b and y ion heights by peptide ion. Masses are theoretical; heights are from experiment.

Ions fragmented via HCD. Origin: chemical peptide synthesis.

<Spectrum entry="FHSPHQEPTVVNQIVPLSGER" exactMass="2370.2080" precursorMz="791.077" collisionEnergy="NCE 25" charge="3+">
<msms>
  <p moz="175.12" int="3" ion="y1"/>
  <p moz="181.10" int="1" ion="y3 2+"/>
  <p moz="285.13" int="15" ion="b2"/>
  <p moz="329.68" int="13" ion="y6 2+"/>
  <p moz="361.18" int="2" ion="y3"/>
  <p moz="367.67" int="1" ion="b6 2+"/>
  <p moz="372.17" int="5" ion="b3"/>
  <p moz="379.21" int="5" ion="y7 2+"/>
  <p moz="432.19" int="2" ion="b7 2+"/>
  <p moz="448.22" int="5" ion="y4"/>
  <p moz="480.72" int="1" ion="b8 2+"/>
  <p moz="499.79" int="1" ion="y9 2+"/>
  <p moz="531.24" int="10" ion="b9 2+"/>
  <p moz="556.81" int="3" ion="y10 2+"/>
  <p moz="561.30" int="3" ion="y5"/>
  <p moz="580.78" int="22" ion="b10 2+"/>
  <p moz="606.28" int="2" ion="b5"/>
  <p moz="630.31" int="17" ion="b11 2+"/>
  <p moz="658.35" int="100" ion="y6"/>
  <p moz="687.33" int="14" ion="b12 2+"/>
  <p moz="734.34" int="4" ion="b6"/>
  <p moz="751.36" int="44" ion="b13 2+"/>
  <p moz="754.93" int="3" ion="y14 2+"/>
  <p moz="757.42" int="62" ion="y7"/>
  <p moz="807.90" int="24" ion="b14 2+"/>
  <p moz="857.44" int="14" ion="b15 2+"/>
  <p moz="863.38" int="9" ion="b7"/>
  <p moz="870.50" int="26" ion="y8"/>
  <p moz="952.01" int="1" ion="y17 2+"/>
  <p moz="998.56" int="8" ion="y9"/>
  <p moz="1044.05" int="1" ion="y19 2+"/>
  <p moz="1061.48" int="1" ion="b9"/>
  <p moz="1112.61" int="13" ion="y10"/>
  <p moz="1160.55" int="6" ion="b10"/>
  <p moz="1211.67" int="4" ion="y11"/>
  <p moz="1259.62" int="6" ion="b11"/>
  <p moz="1373.66" int="2" ion="b12"/>
  <p moz="1713.87" int="1" ion="b15"/>
</msms>
</Spectrum>

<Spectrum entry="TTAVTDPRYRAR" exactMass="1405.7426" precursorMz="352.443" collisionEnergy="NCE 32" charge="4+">
<msms>
  <p moz="175.12" int="15" ion="y1"/>
  <p moz="201.63" int="1" ion="y3 2+"/>
  <p moz="203.10" int="4" ion="b2"/>
  <p moz="241.15" int="2" ion="y5 3+"/>
  <p moz="246.16" int="6" ion="y2"/>
  <p moz="273.50" int="100" ion="y6 3+"/>
  <p moz="274.14" int="1" ion="b3"/>
  <p moz="283.16" int="6" ion="y4 2+"/>
  <p moz="345.52" int="1" ion="y8 3+"/>
  <p moz="373.21" int="1" ion="b4"/>
  <p moz="378.54" int="2" ion="y9 3+"/>
  <p moz="402.22" int="4" ion="y10 3+"/>
  <p moz="409.74" int="63" ion="y6 2+"/>
  <p moz="517.78" int="4" ion="y8 2+"/>
  <p moz="565.32" int="1" ion="y4"/>
  <p moz="567.31" int="4" ion="y9 2+"/>
  <p moz="602.83" int="1" ion="y10 2+"/>
</msms>
</Spectrum>

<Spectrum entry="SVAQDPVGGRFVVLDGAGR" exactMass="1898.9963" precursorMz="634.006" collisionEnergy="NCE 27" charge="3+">
<msms>
  <p moz="187.11" int="24" ion="b2"/>
  <p moz="258.14" int="7" ion="b3"/>
  <p moz="360.20" int="11" ion="y4"/>
  <p moz="386.20" int="2" ion="b4"/>
  <p moz="467.26" int="3" ion="y9 2+"/>
  <p moz="475.23" int="5" ion="y5"/>
  <p moz="501.23" int="4" ion="b5"/>
  <p moz="557.79" int="1" ion="b11 2+"/>
  <p moz="573.82" int="2" ion="y11 2+"/>
  <p moz="588.31" int="6" ion="y6"/>
  <p moz="602.33" int="7" ion="y12 2+"/>
  <p moz="607.32" int="1" ion="b12 2+"/>
  <p moz="651.87" int="3" ion="y13 2+"/>
  <p moz="687.38" int="5" ion="y7"/>
  <p moz="697.35" int="1" ion="b7"/>
  <p moz="700.39" int="100" ion="y14 2+"/>
  <p moz="754.37" int="1" ion="b8"/>
  <p moz="757.91" int="47" ion="y15 2+"/>
  <p moz="786.45" int="1" ion="y8"/>
  <p moz="821.94" int="24" ion="y16 2+"/>
  <p moz="857.46" int="76" ion="y17 2+"/>
  <p moz="933.52" int="1" ion="y9"/>
  <p moz="967.50" int="1" ion="b10"/>
  <p moz="1213.63" int="1" ion="b12"/>
</msms>
</Spectrum>

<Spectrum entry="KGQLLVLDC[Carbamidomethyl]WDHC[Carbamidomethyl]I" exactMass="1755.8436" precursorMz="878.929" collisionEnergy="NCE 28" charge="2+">
<msms>
  <p moz="186.12" int="10" ion="b2"/>
  <p moz="292.13" int="49" ion="y2"/>
  <p moz="314.18" int="21" ion="b3"/>
  <p moz="427.27" int="43" ion="b4"/>
  <p moz="429.19" int="81" ion="y3"/>
  <p moz="540.35" int="79" ion="b5"/>
  <p moz="544.22" int="32" ion="y4"/>
  <p moz="639.42" int="80" ion="b6"/>
  <p moz="664.84" int="4" ion="b11 2+"/>
  <p moz="730.30" int="15" ion="y5"/>
  <p moz="733.37" int="80" ion="b12 2+"/>
  <p moz="752.50" int="39" ion="b7"/>
  <p moz="786.37" int="4" ion="y12 2+"/>
  <p moz="813.38" int="89" ion="b13 2+"/>
  <p moz="814.88" int="4" ion="y13 2+"/>
  <p moz="867.53" int="43" ion="b8"/>
  <p moz="890.33" int="48" ion="y6"/>
  <p moz="1005.36" int="67" ion="y7"/>
  <p moz="1027.56" int="9" ion="b9"/>
  <p moz="1118.44" int="100" ion="y8"/>
  <p moz="1213.64" int="10" ion="b10"/>
  <p moz="1217.51" int="73" ion="y9"/>
  <p moz="1328.67" int="47" ion="b11"/>
  <p moz="1330.59" int="38" ion="y10"/>
  <p moz="1443.68" int="10" ion="y11"/>
  <p moz="1465.73" int="10" ion="b12"/>
</msms>
</Spectrum>

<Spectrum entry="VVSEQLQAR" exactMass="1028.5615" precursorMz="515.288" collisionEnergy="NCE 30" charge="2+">
<msms>
  <p moz="175.12" int="4" ion="y1"/>
  <p moz="199.14" int="19" ion="b2"/>
  <p moz="246.16" int="4" ion="y2"/>
  <p moz="286.18" int="3" ion="b3"/>
  <p moz="308.18" int="1" ion="y5 2+"/>
  <p moz="374.21" int="7" ion="y3"/>
  <p moz="415.22" int="1" ion="b4"/>
  <p moz="416.22" int="2" ion="y7 2+"/>
  <p moz="465.75" int="2" ion="y8 2+"/>
  <p moz="487.30" int="10" ion="y4"/>
  <p moz="543.28" int="1" ion="b5"/>
  <p moz="615.36" int="15" ion="y5"/>
  <p moz="656.36" int="1" ion="b6"/>
  <p moz="744.40" int="9" ion="y6"/>
  <p moz="831.43" int="100" ion="y7"/>
  <p moz="855.46" int="4" ion="b8"/>
  <p moz="930.50" int="7" ion="y8"/>
</msms>
</Spectrum>

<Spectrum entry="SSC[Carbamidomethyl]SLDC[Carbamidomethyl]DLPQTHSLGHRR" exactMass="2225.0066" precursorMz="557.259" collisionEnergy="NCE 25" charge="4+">
<msms>
  <p moz="175.07" int="13" ion="b2"/>
  <p moz="175.12" int="6" ion="y1"/>
  <p moz="396.88" int="33" ion="y10 3+"/>
  <p moz="422.13" int="5" ion="b4"/>
  <p moz="431.74" int="5" ion="y7 2+"/>
  <p moz="434.58" int="20" ion="y11 3+"/>
  <p moz="482.27" int="5" ion="y8 2+"/>
  <p moz="526.26" int="6" ion="y13 3+"/>
  <p moz="546.29" int="7" ion="y9 2+"/>
  <p moz="564.61" int="11" ion="y14 3+"/>
  <p moz="594.82" int="100" ion="y10 2+"/>
  <p moz="602.30" int="7" ion="y15 3+"/>
  <p moz="631.31" int="29" ion="y16 3+"/>
  <p moz="651.36" int="8" ion="y11 2+"/>
  <p moz="684.65" int="26" ion="y17 3+"/>
  <p moz="708.88" int="17" ion="y12 2+"/>
  <p moz="713.67" int="6" ion="y18 3+"/>
  <p moz="788.89" int="13" ion="y13 2+"/>
  <p moz="846.41" int="25" ion="y14 2+"/>
  <p moz="902.95" int="7" ion="y15 2+"/>
  <p moz="925.30" int="14" ion="b8"/>
  <p moz="946.46" int="4" ion="y16 2+"/>
</msms>
</Spectrum>

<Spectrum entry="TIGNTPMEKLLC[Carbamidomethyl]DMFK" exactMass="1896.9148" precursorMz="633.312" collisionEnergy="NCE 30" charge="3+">
<msms>
  <p moz="147.11" int="6" ion="y1"/>
  <p moz="215.14" int="17" ion="b2"/>
  <p moz="272.16" int="2" ion="b3"/>
  <p moz="294.18" int="5" ion="y2"/>
  <p moz="386.20" int="1" ion="b4"/>
  <p moz="425.22" int="5" ion="y3"/>
  <p moz="487.25" int="1" ion="b5"/>
  <p moz="540.25" int="2" ion="y4"/>
  <p moz="592.30" int="1" ion="y9 2+"/>
  <p moz="657.82" int="3" ion="y10 2+"/>
  <p moz="700.28" int="6" ion="y5"/>
  <p moz="706.34" int="35" ion="y11 2+"/>
  <p moz="756.87" int="10" ion="y12 2+"/>
  <p moz="813.36" int="5" ion="y6"/>
  <p moz="813.89" int="6" ion="y13 2+"/>
  <p moz="842.40" int="100" ion="y14 2+"/>
  <p moz="898.94" int="3" ion="y15 2+"/>
  <p moz="926.45" int="6" ion="y7"/>
  <p moz="1054.54" int="4" ion="y8"/>
  <p moz="1183.58" int="3" ion="y9"/>
  <p moz="1314.63" int="1" ion="y10"/>
  <p moz="1411.68" int="6" ion="y11"/>
</msms>
</Spectrum>

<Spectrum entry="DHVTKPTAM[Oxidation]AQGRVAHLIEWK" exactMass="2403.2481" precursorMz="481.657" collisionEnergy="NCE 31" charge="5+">
<msms>
  <p moz="147.11" int="38" ion="y1"/>
  <p moz="253.09" int="100" ion="b2"/>
  <p moz="333.19" int="56" ion="y2"/>
  <p moz="339.68" int="6" ion="b6 2+"/>
  <p moz="344.71" int="11" ion="y5 2+"/>
  <p moz="352.16" int="38" ion="b3"/>
  <p moz="425.72" int="4" ion="b8 2+"/>
  <p moz="446.25" int="6" ion="y11 3+"/>
  <p moz="453.21" int="17" ion="b4"/>
  <p moz="462.23" int="31" ion="y3"/>
  <p moz="527.27" int="24" ion="b15 3+"/>
  <p moz="534.76" int="6" ion="b10 2+"/>
  <p moz="542.62" int="13" ion="y14 3+"/>
  <p moz="572.96" int="43" ion="b16 3+"/>
  <p moz="575.32" int="43" ion="y4"/>
  <p moz="576.31" int="23" ion="y15 3+"/>
  <p moz="581.30" int="5" ion="b5"/>
  <p moz="604.85" int="7" ion="y10 2+"/>
  <p moz="608.66" int="31" ion="y16 3+"/>
  <p moz="648.35" int="5" ion="b18 3+"/>
  <p moz="651.36" int="7" ion="y17 3+"/>
  <p moz="688.40" int="15" ion="y5"/>
  <p moz="691.36" int="6" ion="b19 3+"/>
  <p moz="777.91" int="6" ion="y13 2+"/>
  <p moz="790.40" int="21" ion="b15 2+"/>
  <p moz="813.43" int="9" ion="y14 2+"/>
  <p moz="858.93" int="6" ion="b16 2+"/>
  <p moz="863.96" int="5" ion="y15 2+"/>
  <p moz="912.48" int="6" ion="y16 2+"/>
</msms>
</Spectrum>

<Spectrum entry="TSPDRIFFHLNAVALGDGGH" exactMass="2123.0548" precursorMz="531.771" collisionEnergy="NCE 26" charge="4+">
<msms>
  <p moz="156.08" int="20" ion="y1"/>
  <p moz="189.09" int="16" ion="b2"/>
  <p moz="193.08" int="1" ion="y4 2+"/>
  <p moz="213.10" int="4" ion="y2"/>
  <p moz="221.59" int="3" ion="y5 2+"/>
  <p moz="270.12" int="19" ion="y3"/>
  <p moz="278.13" int="16" ion="y6 2+"/>
  <p moz="279.14" int="1" ion="b5 2+"/>
  <p moz="286.14" int="1" ion="b3"/>
  <p moz="313.65" int="4" ion="y7 2+"/>
  <p moz="385.15" int="13" ion="y4"/>
  <p moz="442.17" int="100" ion="y5"/>
  <p moz="443.56" int="2" ion="b11 3+"/>
  <p moz="467.24" int="8" ion="b12 3+"/>
  <p moz="500.26" int="2" ion="b13 3+"/>
  <p moz="512.26" int="1" ion="y11 2+"/>
  <p moz="523.94" int="1" ion="b14 3+"/>
  <p moz="551.28" int="4" ion="b9 2+"/>
  <p moz="555.25" int="28" ion="y6"/>
  <p moz="557.27" int="1" ion="b5"/>
  <p moz="575.31" int="1" ion="y16 3+"/>
  <p moz="580.79" int="1" ion="y12 2+"/>
  <p moz="607.82" int="6" ion="b10 2+"/>
  <p moz="613.65" int="1" ion="y17 3+"/>
  <p moz="626.29" int="34" ion="y7"/>
  <p moz="646.00" int="53" ion="y18 3+"/>
  <p moz="664.84" int="20" ion="b11 2+"/>
  <p moz="670.35" int="1" ion="b6"/>
  <p moz="675.01" int="5" ion="y19 3+"/>
  <p moz="700.36" int="96" ion="b12 2+"/>
  <p moz="725.36" int="2" ion="y8"/>
  <p moz="749.89" int="46" ion="b13 2+"/>
  <p moz="785.41" int="75" ion="b14 2+"/>
  <p moz="796.39" int="1" ion="y9"/>
  <p moz="817.42" int="1" ion="b7"/>
  <p moz="841.95" int="2" ion="b15 2+"/>
  <p moz="870.47" int="1" ion="b16 2+"/>
  <p moz="910.44" int="2" ion="y10"/>
  <p moz="964.49" int="1" ion="b8"/>
  <p moz="1101.55" int="1" ion="b9"/>
  <p moz="1214.63" int="1" ion="b10"/>
</msms>
</Spectrum>

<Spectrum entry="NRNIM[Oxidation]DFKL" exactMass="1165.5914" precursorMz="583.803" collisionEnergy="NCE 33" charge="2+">
<msms>
  <p moz="260.20" int="26" ion="y2"/>
  <p moz="271.15" int="5" ion="b2"/>
  <p moz="323.16" int="3" ion="b5 2+"/>
  <p moz="380.67" int="9" ion="b6 2+"/>
  <p moz="385.19" int="4" ion="b3"/>
  <p moz="407.27" int="13" ion="y3"/>
  <p moz="498.28" int="14" ion="b4"/>
  <p moz="518.26" int="3" ion="b8 2+"/>
  <p moz="522.29" int="3" ion="y4"/>
  <p moz="645.31" int="12" ion="b5"/>
  <p moz="760.34" int="100" ion="b6"/>
  <p moz="907.41" int="51" ion="b7"/>
</msms>
</Spectrum>

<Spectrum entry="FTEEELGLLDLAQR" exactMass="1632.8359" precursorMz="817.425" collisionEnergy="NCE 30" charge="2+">
<msms>
  <p moz="175.12" int="37" ion="y1"/>
  <p moz="249.12" int="13" ion="b2"/>
  <p moz="374.21" int="14" ion="y3"/>
  <p moz="487.30" int="18" ion="y4"/>
  <p moz="507.21" int="11" ion="b4"/>
  <p moz="602.33" int="31" ion="y5"/>
  <p moz="715.41" int="49" ion="y6"/>
  <p moz="828.49" int="23" ion="y7"/>
  <p moz="885.52" int="100" ion="y8"/>
  <p moz="998.60" int="51" ion="y9"/>
  <p moz="1127.64" int="23" ion="y10"/>
  <p moz="1256.68" int="17" ion="y11"/>
</msms>
</Spectrum>